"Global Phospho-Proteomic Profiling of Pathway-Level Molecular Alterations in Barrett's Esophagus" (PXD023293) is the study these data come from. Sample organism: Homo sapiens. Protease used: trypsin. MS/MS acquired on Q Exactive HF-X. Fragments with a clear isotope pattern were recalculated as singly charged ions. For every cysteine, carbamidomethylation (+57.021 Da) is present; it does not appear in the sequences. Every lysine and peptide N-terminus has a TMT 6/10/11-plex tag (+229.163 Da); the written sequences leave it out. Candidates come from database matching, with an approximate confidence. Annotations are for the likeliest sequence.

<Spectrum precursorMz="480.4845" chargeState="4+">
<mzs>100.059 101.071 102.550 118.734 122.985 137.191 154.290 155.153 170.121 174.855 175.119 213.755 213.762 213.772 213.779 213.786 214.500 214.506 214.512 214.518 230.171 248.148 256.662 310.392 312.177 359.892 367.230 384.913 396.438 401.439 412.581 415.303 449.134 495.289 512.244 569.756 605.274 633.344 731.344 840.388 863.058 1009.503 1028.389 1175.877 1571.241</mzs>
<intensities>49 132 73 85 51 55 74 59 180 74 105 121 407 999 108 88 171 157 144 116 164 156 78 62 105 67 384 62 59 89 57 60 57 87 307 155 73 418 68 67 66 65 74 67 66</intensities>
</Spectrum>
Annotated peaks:
  175.119 y1 +R
  633.344 y6
  512.244 y10^2
  569.756 y11^2 +D
  605.274 y12^2 +A
  367.230 b1 +H
  495.289 b2 +Q
  248.148 b2^2
  312.177 b3^2 +Q
  731.344 y7-NH3
  101.071 immonium Q
  230.171 tag ion
First choice: HQQSADSSTDSGTGRR (confidence 0.99)
Chemical formula: C71[13C]4H124N27[15N]O31
Bonds covered: 8 of 15
Protein match: Filaggrin (FLG, P20930)
Species: Homo sapiens
Neutral mass: 1917.909 Da